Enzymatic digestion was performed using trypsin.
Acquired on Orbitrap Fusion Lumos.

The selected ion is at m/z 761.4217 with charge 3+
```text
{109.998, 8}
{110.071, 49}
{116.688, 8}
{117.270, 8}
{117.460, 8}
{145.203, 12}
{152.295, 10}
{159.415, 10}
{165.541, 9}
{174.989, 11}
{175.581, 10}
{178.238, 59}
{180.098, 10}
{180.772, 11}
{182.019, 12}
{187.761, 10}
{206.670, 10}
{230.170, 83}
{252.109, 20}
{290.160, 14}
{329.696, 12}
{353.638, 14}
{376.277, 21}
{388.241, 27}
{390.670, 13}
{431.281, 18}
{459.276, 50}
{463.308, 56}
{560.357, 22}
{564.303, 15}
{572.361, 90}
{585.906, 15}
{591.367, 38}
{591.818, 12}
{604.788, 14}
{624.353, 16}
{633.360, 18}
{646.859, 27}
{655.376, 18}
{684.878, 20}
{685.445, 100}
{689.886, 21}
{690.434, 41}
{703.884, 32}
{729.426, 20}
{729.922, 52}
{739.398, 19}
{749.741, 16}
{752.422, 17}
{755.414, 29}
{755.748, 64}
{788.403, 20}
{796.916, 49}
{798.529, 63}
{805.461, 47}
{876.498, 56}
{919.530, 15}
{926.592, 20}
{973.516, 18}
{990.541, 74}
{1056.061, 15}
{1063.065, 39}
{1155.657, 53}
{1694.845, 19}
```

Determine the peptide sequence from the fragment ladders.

In neutral form, the 3+ precursor at m/z 761.4217 has a mass of 2281.243 Da.

Reading the y ions from the C-terminus, with water plus a proton (19.018) as the start:
y1 376.277: +357.259 = K(+229.16)
y2 463.308: +87.031 = S
y3 591.367: +128.059 = Q
y4 690.434: +99.067 = V
y5 805.461: +115.027 = D
y6 876.498: +71.037 = A
y7 990.541: +114.043 = N
Whole peptide (MH+) minus the last y ion: 1291.71 = a gap of unknown composition

With a proton (1.007) as the starting point, the b ladder from the N-terminus reads:
b2 388.241: +387.234 = possibly A + S, or G + T, after taking off the terminal +229.16
b3 459.276: +71.035 = A
b4 572.361: +113.085 = L/I
b5 685.445: +113.084 = L/I
b6 798.529: +113.084 = L/I
b7 926.592: +128.063 = Q
b9 1155.657: +229.065 = possibly D + N

Between the cleavages of b 1155.657 and y 990.541, by the precursor mass: 137.06 = H

So far the sequence reads <gap 387.234>ALLLQ<gap 229.065>HNADVQSK(+229.16), with masses in place of the unread parts. Read L as L or I.

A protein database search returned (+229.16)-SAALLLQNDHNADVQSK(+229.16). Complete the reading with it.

Gap 387.234 -> (+229.16)-SA (387.232)
Gap 229.065 -> ND (229.070)
Peptide mass: 2281.243 Da (calculated).

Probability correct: 99%
Fragment assignments: 110.07 H immonium, 230.17 intact tag, 252.11 internal-HN, 376.28 y1, 388.24 b2, 431.28 a3, 459.28 b3, 463.31 y2, 564.30 y8++, 572.36 b4, 591.37 y3, 646.86 b10++, 685.45 b5, 690.43 y4, 703.88 b11++, 739.40 b12++, 755.41 precursor-H2O+++, 755.75 precursor-NH3+++, 788.40 b13-NH3++, 796.92 b13++, 798.53 b6, 805.46 y5, 876.50 y6, 926.59 b7, 973.52 y7-NH3, 990.54 y7, 1155.66 b9